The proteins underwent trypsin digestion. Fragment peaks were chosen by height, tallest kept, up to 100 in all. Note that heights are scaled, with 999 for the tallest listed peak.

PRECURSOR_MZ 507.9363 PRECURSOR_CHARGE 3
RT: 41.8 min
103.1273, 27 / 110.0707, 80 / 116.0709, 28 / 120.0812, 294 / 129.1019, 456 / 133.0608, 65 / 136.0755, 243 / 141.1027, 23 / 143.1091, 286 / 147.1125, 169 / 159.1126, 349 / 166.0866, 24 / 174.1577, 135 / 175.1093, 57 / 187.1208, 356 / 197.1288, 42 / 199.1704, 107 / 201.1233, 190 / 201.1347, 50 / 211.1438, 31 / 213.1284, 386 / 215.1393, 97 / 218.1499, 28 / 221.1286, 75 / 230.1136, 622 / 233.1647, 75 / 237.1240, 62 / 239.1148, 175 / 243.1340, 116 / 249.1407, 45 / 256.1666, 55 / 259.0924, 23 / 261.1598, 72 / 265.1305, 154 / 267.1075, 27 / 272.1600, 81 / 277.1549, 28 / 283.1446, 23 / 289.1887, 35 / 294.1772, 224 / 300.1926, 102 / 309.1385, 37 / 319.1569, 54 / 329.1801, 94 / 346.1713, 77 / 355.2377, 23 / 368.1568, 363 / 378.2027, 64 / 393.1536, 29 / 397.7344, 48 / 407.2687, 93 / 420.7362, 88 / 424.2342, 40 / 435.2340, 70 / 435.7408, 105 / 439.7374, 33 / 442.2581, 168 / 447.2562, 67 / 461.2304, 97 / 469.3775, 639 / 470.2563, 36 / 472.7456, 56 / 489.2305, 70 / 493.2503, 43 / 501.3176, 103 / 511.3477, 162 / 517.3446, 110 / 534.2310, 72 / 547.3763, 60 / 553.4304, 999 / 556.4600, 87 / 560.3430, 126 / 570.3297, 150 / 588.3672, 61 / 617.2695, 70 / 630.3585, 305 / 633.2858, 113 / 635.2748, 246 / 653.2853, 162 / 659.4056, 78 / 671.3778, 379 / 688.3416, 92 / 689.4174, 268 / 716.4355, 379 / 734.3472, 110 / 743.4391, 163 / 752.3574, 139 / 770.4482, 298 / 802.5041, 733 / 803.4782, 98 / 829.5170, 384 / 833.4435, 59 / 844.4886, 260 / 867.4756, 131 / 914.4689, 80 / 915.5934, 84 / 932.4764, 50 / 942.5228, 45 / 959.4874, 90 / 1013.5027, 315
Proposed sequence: THEPSTVVTYLFK
ID confidence: almost certain
Could also be: none
Modified residues: none | Molecular formula: C71H108N16O21 | Monoisotopic mass: 1520.7875 Da | Mass error: -0.3 ppm | Explained intensity: 26% | Bond coverage: 9 of 12 | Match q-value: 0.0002 | Precursor neutral mass: 1520.787 Da | Order not fixed by the main ion series: T1-H2, P4-T6
Ions assigned: [(147.1125, "y1"), (294.1772, "y2"), (407.2687, "y3"), (570.3297, "y4"), (671.3778, "y5"), (770.4482, "y6"), (239.1148, "b2"), (368.1568, "b3"), (653.2853, "b6"), (752.3574, "b7"), (688.3416, "b12++"), (129.1019, "y1-H2O"), (277.1549, "y2-NH3"), (534.2310, "b5-H2O"), (635.2748, "b6-H2O"), (734.3472, "b7-H2O"), (300.1926, "int(TVV)"), (378.2027, "int(TYL)"), (110.0707, "imm(H)"), (120.0812, "imm(F)"), (136.0755, "imm(Y)")]